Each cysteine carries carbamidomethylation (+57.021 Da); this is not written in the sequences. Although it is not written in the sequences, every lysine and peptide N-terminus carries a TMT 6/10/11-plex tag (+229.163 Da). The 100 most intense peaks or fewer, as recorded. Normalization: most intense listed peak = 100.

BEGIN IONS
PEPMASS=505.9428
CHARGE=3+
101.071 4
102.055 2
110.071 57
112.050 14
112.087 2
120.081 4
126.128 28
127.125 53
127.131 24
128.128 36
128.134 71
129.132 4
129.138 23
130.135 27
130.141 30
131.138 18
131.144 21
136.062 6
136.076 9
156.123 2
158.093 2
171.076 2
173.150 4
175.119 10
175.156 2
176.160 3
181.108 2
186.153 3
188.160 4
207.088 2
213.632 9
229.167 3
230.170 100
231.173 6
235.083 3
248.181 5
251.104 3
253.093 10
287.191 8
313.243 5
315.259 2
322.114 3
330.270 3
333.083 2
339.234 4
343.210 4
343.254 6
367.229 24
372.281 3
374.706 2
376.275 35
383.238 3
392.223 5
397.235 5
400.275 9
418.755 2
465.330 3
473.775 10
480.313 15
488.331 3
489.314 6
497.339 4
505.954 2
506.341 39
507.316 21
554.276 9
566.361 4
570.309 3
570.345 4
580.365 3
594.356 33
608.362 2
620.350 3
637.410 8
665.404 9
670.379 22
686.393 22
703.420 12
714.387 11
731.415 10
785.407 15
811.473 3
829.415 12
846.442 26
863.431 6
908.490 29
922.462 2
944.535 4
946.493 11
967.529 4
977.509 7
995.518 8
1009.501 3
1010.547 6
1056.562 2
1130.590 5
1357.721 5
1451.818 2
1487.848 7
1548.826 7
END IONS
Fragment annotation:
230.170: intact tag
128.134: tag reporter
110.071: H immonium
127.125: tag reporter
128.128: tag reporter
376.275: y_1
594.356: b_3
130.141: tag reporter
126.128: tag reporter
130.135: tag reporter
846.442: b_5
367.229: b_1
127.131: tag reporter
129.138: tag reporter
670.379: y_3
131.144: tag reporter
131.138: tag reporter
480.313: b_2
785.407: y_4
829.415: b_5-17
703.420: a_4
714.387: b_4-17
731.415: b_4
136.076: Y immonium
231.173: intact tag M+1
129.132: tag reporter
339.234: a_1
566.361: a_3
1009.501: b_6
922.462: y_5
Top candidate: HLNHDYMK
Est. probability: 99%
Mods: only the fixed ones | Molecular formula: C62[13C]8H108N16[15N]2O17S | Theoretical neutral mass: 1514.8070 Da | Precursor mass error: -0.3 ppm | Protein match: Protein Niban 1 (NIBAN1, Q9BZQ8) | Location: 197-204 | Organism: Homo sapiens | Observed mass: 1514.807 Da | Residues whose order the peaks leave open: none

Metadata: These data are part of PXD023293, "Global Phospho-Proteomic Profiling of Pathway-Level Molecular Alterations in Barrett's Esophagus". Organism(s): Homo sapiens. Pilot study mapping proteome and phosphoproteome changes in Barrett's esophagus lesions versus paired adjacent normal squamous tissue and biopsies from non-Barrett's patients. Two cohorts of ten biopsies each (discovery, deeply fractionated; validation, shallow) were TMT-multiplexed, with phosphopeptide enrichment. Proteolysis was carried out with trypsin. Measurements were performed with Q Exactive HF-X as the instrument. Where isotope peaks gave a fragment's charge, it was converted to its singly charged m/z.